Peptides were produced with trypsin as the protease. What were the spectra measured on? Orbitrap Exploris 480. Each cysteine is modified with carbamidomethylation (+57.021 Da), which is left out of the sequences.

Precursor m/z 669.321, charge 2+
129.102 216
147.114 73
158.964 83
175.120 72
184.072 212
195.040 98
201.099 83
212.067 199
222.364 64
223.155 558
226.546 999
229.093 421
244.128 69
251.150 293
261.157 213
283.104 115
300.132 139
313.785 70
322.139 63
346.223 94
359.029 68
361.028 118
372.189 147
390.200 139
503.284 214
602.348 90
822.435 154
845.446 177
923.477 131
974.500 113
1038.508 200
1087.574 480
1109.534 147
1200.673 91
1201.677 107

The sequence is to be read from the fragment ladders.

Charge 2+ and m/z 669.321 put the neutral mass of the precursor at 1336.627 Da.

The y series is read from the C-terminus and starts from water plus a proton (19.018):
y1 147.114: +128.096 = K
y2 261.157: +114.043 = N
y3 390.200: +129.043 = E
y4 503.284: +113.084 = L/I
y5 602.348: +99.064 = V
y7 822.435: +220.087 = a mass that would fit G + Y
y8 923.477: +101.042 = T
y9 1038.508: +115.031 = D
y10 1109.534: +71.026 = A
Difference between MH+ and the last y ion: 228.10 = a mass that would fit D + L/I, or E + V, or M + P, or N + N

With a proton (1.007) as the starting point, the b ladder from the N-terminus reads:
b2 229.093: +228.086 = a mass that would fit M + P, or N + N
b3 300.132: +71.039 = A

Sequence with mass gaps: <228.086>ADT<220.087>VLENK. Leu and Ile weigh the same, so both are written L.

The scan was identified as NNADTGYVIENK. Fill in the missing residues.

The gap of 228.086 is NN, calculated 228.086.
The gap of 220.087 is GY, calculated 220.085.
The whole peptide comes to 1336.626 Da, against 1336.627 measured.

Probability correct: 0.99
Assigned peaks:
y1+ 147.114
y2+ 261.157
y3+ 390.200
y4+ 503.284
y5+ 602.348
y7+ 822.435
y8+ 923.477
y9+ 1038.508
y10+ 1109.534
b2+ 229.093
b3+ 300.132
y1-H2O+ 129.102
y2-NH3+ 244.128
y3-H2O+ 372.189
b2-NH3+ 212.067
b3-NH3+ 283.104
a2+ 201.099
int TGY 322.139